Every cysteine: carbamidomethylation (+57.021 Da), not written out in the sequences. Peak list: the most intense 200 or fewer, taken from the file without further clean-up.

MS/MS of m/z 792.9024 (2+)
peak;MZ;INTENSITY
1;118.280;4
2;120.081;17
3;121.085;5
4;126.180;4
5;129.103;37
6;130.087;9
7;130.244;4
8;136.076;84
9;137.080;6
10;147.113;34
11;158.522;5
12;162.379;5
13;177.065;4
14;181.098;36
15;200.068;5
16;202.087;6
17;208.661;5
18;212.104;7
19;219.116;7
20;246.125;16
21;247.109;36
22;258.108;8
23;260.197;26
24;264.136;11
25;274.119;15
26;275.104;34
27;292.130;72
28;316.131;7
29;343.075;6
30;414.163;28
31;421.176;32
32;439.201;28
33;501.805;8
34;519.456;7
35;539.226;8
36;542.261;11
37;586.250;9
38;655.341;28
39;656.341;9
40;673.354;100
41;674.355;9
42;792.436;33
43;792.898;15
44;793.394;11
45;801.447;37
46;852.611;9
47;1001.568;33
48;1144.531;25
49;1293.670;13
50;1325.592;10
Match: YQEYSIKPSNDIK (0.99)
Modifications: none
Calculated monoisotopic mass: 1583.7831 Da
Error: +4.5 ppm
Bond coverage: 7 of 12
Protein match: Leucine-rich repeat-containing protein 36 (LRRC36, Q1X8D7)
Taxon: Homo sapiens
Peaks accounted for: y1-H2O 129.103, y1-NH3 130.087, immonium Y 136.076, immonium Y iso1 137.080, y1 147.113, int(QE) 258.108, y2 260.197, a2 264.136, b2-H2O 274.119, b2-NH3 275.104, b2 292.130, int(PSND) 414.163, b3 421.176, y6-H2O 655.341, y6-H2O iso1 656.341, y6 673.354, y6 iso1 674.355, precursor 2+ 792.898, precursor 2+ iso1 793.394, y7 801.447, y9 1001.568, y11 1293.670, b11 1325.592

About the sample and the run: Taxon: Homo sapiens. Fragmentation used: HCD.